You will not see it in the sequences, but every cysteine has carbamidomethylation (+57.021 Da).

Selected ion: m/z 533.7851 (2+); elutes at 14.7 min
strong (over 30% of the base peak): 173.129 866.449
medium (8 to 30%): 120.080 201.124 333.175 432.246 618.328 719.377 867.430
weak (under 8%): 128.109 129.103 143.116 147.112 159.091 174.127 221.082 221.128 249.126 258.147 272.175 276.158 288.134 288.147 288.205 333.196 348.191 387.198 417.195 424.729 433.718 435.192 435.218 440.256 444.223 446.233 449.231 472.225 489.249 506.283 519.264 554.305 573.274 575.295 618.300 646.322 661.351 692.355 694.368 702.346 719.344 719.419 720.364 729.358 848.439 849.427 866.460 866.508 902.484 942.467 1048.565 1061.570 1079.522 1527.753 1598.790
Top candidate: SIFTWVGEK
Match probability: 0.99
Mods: none; Molecular formula: C51H75N11O14; Precursor error: +5.8 ppm
Assignments:
y1 147.112
y2 276.158
y3 333.175
y4 432.246
y5 618.328
y6 719.377
y7 866.449
y7 2+ 433.718
b2 201.124
b3 348.191
b4 449.231
y1-H2O 129.103
y2-H2O 258.147
y6-NH3 702.346
y7-H2O 848.439
y7-NH3 849.427
a2 173.129
FT-CO internal 221.128
FT internal 249.126
TW internal 288.134
TWVG internal 444.223
immonium F 120.080
immonium W 159.091

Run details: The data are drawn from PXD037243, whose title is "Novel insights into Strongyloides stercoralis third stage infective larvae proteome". Source organism: Strongyloides stercoralis. The sample: material: infective third-stage larvae (iL3); time: 3 days agar plate culture; extract: RapiGest SF in TEAB lysate, tryptic digest. Proteins were subjected to digestion with trypsin. Which instrument? TripleTOF 5600.